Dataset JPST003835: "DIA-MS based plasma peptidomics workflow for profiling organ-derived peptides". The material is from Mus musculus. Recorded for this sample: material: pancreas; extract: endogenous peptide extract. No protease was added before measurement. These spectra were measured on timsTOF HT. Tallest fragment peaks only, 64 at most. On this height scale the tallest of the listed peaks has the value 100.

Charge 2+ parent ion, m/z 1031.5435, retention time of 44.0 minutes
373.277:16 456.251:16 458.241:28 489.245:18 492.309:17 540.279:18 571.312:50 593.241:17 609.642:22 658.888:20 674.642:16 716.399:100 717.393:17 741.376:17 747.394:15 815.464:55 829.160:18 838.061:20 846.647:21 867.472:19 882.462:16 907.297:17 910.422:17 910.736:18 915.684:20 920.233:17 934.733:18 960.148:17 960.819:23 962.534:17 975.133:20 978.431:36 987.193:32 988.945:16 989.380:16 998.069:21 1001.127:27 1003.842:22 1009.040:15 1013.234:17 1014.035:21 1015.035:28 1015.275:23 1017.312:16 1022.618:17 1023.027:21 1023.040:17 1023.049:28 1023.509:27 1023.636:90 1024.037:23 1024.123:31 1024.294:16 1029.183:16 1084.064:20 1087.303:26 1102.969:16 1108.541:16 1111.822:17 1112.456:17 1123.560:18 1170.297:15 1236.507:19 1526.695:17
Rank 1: SELQLSTGNGLFVNNDLKL (0.90)
Mods: none; Elemental formula: C90H148N24O31; Calculated monoisotopic mass: 2061.0742 Da; Precursor error: -0.9 ppm; Backbone bonds with an ion: 5 of 18; Measured neutral mass: 2061.072 Da; Order not shown by the fragments: S1-L5, S6-L11, N14-D16, L17-L19
Interpreted peaks: 373.28 = y3 | 716.40 = y6 | 815.46 = y7 | 962.53 = y8 | 571.31 = b5 | 741.38 = b7-H2O | 1023.03 = p-NH3++